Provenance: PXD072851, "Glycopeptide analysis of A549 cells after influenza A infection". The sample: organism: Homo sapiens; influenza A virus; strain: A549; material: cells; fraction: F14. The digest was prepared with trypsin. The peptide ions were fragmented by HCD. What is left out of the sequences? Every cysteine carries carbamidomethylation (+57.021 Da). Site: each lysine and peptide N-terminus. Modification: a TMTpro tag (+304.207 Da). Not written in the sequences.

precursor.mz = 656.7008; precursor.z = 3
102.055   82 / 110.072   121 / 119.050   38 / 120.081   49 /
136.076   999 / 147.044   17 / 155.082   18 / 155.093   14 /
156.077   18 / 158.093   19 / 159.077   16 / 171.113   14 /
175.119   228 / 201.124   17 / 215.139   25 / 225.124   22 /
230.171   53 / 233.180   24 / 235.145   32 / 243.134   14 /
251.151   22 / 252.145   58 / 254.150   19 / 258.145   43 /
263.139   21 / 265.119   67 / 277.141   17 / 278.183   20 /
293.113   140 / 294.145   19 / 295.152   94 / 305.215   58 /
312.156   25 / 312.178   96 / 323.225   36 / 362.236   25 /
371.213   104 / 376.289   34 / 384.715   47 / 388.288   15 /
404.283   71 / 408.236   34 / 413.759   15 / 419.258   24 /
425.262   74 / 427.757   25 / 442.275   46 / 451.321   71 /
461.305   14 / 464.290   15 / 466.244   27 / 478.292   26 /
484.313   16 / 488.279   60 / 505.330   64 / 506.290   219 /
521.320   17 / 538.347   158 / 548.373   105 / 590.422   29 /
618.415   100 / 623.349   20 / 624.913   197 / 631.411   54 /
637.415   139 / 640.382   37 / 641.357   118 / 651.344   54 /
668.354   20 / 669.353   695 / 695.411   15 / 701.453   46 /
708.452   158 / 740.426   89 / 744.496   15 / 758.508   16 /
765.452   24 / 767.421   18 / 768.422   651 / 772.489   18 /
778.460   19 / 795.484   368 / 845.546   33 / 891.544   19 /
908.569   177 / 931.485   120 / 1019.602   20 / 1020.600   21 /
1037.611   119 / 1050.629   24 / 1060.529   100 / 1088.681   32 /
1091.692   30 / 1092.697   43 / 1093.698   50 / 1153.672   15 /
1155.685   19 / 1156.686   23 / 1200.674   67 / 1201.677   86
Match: GGSYVYELSAVLIHR (secure, 99%)
Chemical formula: C84[13C]7H143N21[15N]2O25
Theoretical neutral mass: 1967.0801 Da
Error: +0.2 ppm
Explained intensity: 75%
Bond coverage: 14 of 14
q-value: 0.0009
Organism: Homo sapiens
Precursor neutral mass: 1967.081 Da
Assignments: 136.076 (imm Y), 669.353 (b4), 768.422 (b5), 795.484 (y7), 175.119 (y1), 506.290 (b3), 908.569 (y8), 708.452 (y6), 538.347 (y4), 293.113 (int. YE), 637.415 (y5), 110.072 (imm H), 931.485 (b6), 1037.611 (y9), 641.357 (a4), 1060.529 (b7), 312.178 (y2), 295.152 (y2-NH3), 740.426 (a5), 1201.677 (y10 13C), 102.055 (imm E), 425.262 (y3), 1200.674 (y10), 265.119 (int. YE-CO), 488.279 (b3-H2O), 305.215 (whole tag), 651.344 (b4-H2O), 258.145 (int. SAV), 408.236 (y3-NH3), 235.145 (int. YV-CO), 478.292 (a3), 362.236 (b1), 215.139 (int. EL-CO), 419.258 (b2), 225.124 (int. EL-H2O), 251.151 (int. IH), 1020.600 (y9-H2O 13C), 263.139 (int. YV), 1019.602 (y9-H2O), 778.460 (y7-NH3), 158.093 (y1-NH3), 891.544 (y8-NH3), 201.124 (int. LS), 521.320 (y4-NH3), 159.077 (int. SA), 171.113 (int. AV), 243.134 (int. EL)